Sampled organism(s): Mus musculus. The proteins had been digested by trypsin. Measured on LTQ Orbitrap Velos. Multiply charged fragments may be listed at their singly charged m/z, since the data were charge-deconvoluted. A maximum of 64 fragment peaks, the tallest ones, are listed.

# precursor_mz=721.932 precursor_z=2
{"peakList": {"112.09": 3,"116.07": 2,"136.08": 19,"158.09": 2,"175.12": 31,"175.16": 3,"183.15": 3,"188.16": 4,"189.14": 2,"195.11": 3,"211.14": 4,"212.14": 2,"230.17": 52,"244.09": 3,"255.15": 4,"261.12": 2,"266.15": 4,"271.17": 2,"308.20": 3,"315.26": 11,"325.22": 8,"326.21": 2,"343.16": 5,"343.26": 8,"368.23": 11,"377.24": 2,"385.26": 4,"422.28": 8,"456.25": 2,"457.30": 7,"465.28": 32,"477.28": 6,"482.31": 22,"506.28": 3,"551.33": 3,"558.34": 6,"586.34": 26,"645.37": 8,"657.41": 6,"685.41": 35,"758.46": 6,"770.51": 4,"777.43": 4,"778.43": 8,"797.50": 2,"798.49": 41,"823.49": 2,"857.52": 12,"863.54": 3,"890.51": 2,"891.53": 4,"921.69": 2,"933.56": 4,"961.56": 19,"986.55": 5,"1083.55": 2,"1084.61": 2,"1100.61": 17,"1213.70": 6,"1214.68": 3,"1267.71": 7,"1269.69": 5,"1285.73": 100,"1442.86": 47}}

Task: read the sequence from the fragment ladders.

From precursor m/z 721.932 and charge 2+, the neutral mass comes to 1441.849 Da.

y ladder from the C-terminus, baseline water + proton = 19.018:
y1 175.12: +156.10 = R
y3 385.26: +210.14 = tentatively L/I + P, order unknown
y4 482.31: +97.05 = P
y5 645.37: +163.06 = Y
y6 758.46: +113.09 = L/I
y7 857.52: +99.06 = V
y9 1100.61: +243.09 = tentatively D + Q, or E + N, or G + W, order unknown
MH+ exceeds the last y ion by 342.25, corresponding to L/I with the terminal +229.16

The b ions, taken from the N-terminus, build up from a proton (1.007):
b1 343.26: +342.25 = L/I with the terminal +229.16
b2 457.30: +114.04 = N
b3 586.34: +129.04 = E
b4 685.41: +99.07 = V
b5 798.49: +113.08 = L/I
b6 961.56: +163.07 = Y

Reading, N- to C-terminus: [TMT6plex]-LNEVLYP{210.14}R (unresolved stretches are given as masses). Each L may be isoleucine.

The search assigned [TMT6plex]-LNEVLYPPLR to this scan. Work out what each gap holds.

PL accounts for the 210.14 gap (calc. 210.137).
Peptide mass: 1441.850 Da (calculated).

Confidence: 0.99
Ion assignments:
ion	m/z
tag ion	230.17
precursor	1442.86
b5	798.49
b4	685.41
y4-NH3	465.28
y1	175.12
b3	586.34
y4	482.31
Y immonium	136.08
b6	961.56
y9	1100.61
y7	857.52
y3-NH3	368.23
a1	315.26
b1	343.26
y5	645.37
b2	457.30
a3	558.34
y6	758.46
a4	657.41
internal-NEV	343.16
internal-PL	211.14
a6	933.56
y3	385.26
internal-PP	195.11
internal-NE	244.09
internal-PL-CO	183.15
R-NH3 immonium	112.09
internal-PPL	308.20
internal-YP	261.12
internal-NEVL	456.25
y2-NH3	271.17
y1-NH3	158.09